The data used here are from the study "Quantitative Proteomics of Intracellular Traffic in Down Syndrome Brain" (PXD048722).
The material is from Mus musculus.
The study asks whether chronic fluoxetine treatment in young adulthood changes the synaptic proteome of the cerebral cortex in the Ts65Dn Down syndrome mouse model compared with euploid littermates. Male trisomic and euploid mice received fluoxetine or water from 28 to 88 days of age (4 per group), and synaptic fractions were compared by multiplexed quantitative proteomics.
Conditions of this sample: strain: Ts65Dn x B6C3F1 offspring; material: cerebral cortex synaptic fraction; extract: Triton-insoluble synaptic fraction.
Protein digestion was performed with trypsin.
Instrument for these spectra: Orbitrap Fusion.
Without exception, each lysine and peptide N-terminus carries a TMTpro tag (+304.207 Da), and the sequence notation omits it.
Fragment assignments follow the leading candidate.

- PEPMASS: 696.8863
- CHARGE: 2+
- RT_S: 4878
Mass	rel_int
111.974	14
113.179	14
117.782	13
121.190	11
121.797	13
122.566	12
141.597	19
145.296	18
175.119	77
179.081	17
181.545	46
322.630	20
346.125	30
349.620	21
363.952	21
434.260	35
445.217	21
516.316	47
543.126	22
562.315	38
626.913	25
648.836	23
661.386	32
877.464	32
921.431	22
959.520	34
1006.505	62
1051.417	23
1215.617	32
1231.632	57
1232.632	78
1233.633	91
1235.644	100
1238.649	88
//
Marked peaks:
y(1): 175.12
internal SEE: 346.13
b(1): 434.26
y(4): 516.32
b(2): 562.32
b(3): 661.39
b(5): 877.46
y(8): 959.52
b(6): 1006.51
Likeliest peptide: EQVSEELVR
Posterior probability: 99%
Theoretical neutral mass: 1391.7581 Da
Mass error: -0.0 ppm
Bond coverage: 6 of 8
Observed mass: 1391.758 Da
Order not fixed by the main ion series: S4-E5, L7-V8